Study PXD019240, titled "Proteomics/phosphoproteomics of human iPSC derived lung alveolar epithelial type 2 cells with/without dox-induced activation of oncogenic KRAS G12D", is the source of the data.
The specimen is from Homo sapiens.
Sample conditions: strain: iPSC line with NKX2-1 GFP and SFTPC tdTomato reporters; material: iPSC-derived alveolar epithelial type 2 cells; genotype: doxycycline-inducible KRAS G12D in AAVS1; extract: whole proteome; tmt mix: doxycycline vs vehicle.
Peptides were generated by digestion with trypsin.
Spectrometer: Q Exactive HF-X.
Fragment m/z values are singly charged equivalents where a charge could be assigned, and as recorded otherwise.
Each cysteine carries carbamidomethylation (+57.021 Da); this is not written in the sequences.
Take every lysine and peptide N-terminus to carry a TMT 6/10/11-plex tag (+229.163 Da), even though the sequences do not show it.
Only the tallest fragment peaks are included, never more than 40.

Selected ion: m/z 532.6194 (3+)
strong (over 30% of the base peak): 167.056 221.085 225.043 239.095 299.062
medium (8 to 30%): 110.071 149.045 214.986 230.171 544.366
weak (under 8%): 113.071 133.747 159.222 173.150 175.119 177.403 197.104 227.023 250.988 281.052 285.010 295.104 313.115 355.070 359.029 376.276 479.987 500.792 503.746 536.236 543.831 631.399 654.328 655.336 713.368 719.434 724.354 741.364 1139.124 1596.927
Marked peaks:
376.276 → y1+
544.366 → y3+
631.399 → y4+
654.328 → b4+
741.364 → b5+
713.368 → a5+
110.071 → immonium H
230.171 → intact tag
ID: SYSSSHSSPAK (confidence 0.90)
Modifications: only the fixed ones; Chemical formula: C63[13C]8H112N16[15N]2O23; Theoretical neutral mass: 1594.8357 Da; Error: +0.4 ppm; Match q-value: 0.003; From protein: Inactive tyrosine-protein kinase PEAK1 (PEAK1, Q9H792); Species: Homo sapiens